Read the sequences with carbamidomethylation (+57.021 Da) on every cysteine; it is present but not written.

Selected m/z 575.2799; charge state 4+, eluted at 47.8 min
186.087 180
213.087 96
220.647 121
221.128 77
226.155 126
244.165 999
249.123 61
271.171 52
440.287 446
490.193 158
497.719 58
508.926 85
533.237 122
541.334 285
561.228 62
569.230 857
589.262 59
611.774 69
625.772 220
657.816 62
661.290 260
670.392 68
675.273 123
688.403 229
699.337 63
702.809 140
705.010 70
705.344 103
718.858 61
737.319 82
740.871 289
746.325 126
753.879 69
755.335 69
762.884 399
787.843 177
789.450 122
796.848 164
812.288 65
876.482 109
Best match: NAPDYNVPIDIATSTFTPVPK + a calcium ion in place of two protons (+37.947 Da) (site open)
Certainty: fairly high, 90%
Alternative assignments: none close
Species: Chaetomium thermophilum
Precursor neutral mass: 2297.090 Da
Ion assignments: 186.087 (b2+), 213.087 (PD internal), 220.647 (y4++), 221.128 (TF-CO internal), 226.155 (y2-H2O+), 244.165 (y2+), 249.123 (TF internal), 271.171 (y5++), 440.287 (y4+), 490.193 (PDYN internal), 533.237 (a5+), 541.334 (y5+), 561.228 (b5+), 589.262 (PDYNV internal), 657.816 (y12++), 670.392 (y6-H2O+), 675.273 (b6+), 688.403 (y6+), 753.879 (y14-H2O++), 762.884 (y14++), 789.450 (y7+), 876.482 (y8+)

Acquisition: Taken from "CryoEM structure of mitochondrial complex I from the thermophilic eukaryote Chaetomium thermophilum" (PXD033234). Species of origin: Thermochaetoides thermophila. Conditions of this sample: material: purified mitochondrial complex I. Protein digestion was performed with trypsin. How were the spectra acquired? On Orbitrap Fusion Lumos, using HCD.